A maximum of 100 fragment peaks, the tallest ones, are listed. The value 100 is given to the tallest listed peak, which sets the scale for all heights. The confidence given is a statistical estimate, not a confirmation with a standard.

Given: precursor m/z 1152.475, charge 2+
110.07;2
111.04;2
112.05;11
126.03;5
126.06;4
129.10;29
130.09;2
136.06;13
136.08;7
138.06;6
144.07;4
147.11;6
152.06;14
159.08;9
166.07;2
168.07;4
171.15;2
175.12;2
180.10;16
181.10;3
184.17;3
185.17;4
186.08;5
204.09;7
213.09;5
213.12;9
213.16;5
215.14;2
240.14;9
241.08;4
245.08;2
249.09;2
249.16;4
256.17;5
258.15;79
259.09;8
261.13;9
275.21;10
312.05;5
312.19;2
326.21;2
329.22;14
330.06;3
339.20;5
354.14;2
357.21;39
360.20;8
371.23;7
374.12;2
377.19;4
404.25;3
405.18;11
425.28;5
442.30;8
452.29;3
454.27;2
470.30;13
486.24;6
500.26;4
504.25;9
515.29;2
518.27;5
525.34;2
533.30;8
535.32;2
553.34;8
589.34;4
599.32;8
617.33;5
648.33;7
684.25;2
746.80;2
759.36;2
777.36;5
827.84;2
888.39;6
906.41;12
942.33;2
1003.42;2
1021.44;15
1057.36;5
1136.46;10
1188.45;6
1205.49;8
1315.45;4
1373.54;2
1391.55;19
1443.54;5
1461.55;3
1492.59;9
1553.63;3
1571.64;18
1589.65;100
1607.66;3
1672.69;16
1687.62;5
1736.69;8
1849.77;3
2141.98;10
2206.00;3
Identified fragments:
147.11 y1 +K
275.21 y2 +K
404.25 y3 +E
533.30 y4 +E
648.33 y5 +D
777.36 y6 +E
906.41 y7 +E
1021.44 y8 +D
1136.46 y9 +D
1687.62 y14
159.08 b2 +TG
258.15 b3 +V
357.21 b4 +V
470.30 b5 +I
617.33 b6 +M[+15.9949]
129.10 y1-18
130.09 y1-17
515.29 y4-18
759.36 y6-18
888.39 y7-18
1003.42 y8-18
1205.49 y10-98
1391.55 y12-98
1492.59 y13-98
746.80 y13-98^2
1589.65 y14-98
1736.69 y15-98
1849.77 y16-98
240.14 b3-18
339.20 b4-18
452.29 b5-18
553.34 b6-64
599.32 b6-18
329.22 a4
442.30 a5
589.34 a6
185.17 int(VI-28)
213.16 int(VI)
241.08 int(EE-18)
245.08 int(DE)
256.17 int(GVV)
259.09 int(EE)
261.13 int(IM[+15.9949])
360.20 int(VIM[+15.9949])
374.12 int(DEE)
Suggested sequence: TGVVIM[+15.9949]PTGES[+79.9663]DDEEDEEKK (fairly high, 95%)
Calculated monoisotopic mass: 2302.9400 Da; Bond coverage: 14 of 19; Species: Exaiptasia diaphana; Specificity: one end was not made by the enzyme

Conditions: Organism: Exaiptasia diaphana. The enzyme used for digestion was trypsin. Fragment peaks have been charge-reduced to 1+ wherever their charge could be determined.